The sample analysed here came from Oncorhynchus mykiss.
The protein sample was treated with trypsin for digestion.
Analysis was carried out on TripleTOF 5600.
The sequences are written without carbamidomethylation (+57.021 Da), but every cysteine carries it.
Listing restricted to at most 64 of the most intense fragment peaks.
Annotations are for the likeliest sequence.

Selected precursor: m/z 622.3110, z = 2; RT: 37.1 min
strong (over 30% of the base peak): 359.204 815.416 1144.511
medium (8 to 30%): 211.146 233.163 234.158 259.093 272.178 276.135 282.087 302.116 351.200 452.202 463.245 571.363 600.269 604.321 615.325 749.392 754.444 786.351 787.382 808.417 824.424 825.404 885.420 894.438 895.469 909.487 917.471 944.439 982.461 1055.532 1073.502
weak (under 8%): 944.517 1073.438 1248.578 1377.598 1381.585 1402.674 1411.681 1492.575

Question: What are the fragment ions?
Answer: y3 (359.20), y5 (571.36), y7 (815.42), y9 (1073.50), b7 (786.35), b8 (885.42), b9 (982.46)

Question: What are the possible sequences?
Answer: VAEEDELVPSR
Confidence: 0.99
Alternatives: none

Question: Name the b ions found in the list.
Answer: b7, b8 and b9.

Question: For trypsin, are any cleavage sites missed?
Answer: None were missed.